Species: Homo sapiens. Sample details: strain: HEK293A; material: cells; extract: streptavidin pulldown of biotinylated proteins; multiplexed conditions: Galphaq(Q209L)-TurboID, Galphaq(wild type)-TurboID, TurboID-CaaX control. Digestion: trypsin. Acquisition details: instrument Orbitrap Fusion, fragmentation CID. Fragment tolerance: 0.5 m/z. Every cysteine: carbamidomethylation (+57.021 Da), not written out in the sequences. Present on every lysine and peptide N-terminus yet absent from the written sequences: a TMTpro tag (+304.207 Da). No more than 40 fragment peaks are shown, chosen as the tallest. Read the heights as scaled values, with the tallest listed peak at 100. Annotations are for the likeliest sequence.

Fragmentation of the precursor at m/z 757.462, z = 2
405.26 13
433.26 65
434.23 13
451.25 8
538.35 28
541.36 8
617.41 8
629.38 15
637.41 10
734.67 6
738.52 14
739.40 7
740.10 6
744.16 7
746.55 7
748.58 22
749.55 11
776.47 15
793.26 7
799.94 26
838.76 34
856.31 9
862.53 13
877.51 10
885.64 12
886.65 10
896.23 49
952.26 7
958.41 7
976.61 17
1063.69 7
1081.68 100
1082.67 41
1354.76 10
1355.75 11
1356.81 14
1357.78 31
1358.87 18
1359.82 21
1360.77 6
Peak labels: y1 = 451.25; y2 = 538.35; y3 = 637.41; y4 = 738.52; y5 = 885.64; y7 = 1081.68; y7^2 = 541.36; b1 = 433.26; b3 = 629.38; b4 = 776.47; b5 = 877.51; b6 = 976.61; a1 = 405.26; p-18^2 = 748.58; b1+i = 434.23; y4+i = 739.40; y7+i = 1082.67
Rank 1: QPVFTVSK (0.99)
Elemental formula: C58[13C]14H118N12[15N]4O18
Bonds covered: 6 of 7
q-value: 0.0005
Protein match: BCL-6 corepressor (BCOR, Q6W2J9)
Position in protein: 873-880
Order taken from the database: P2-V3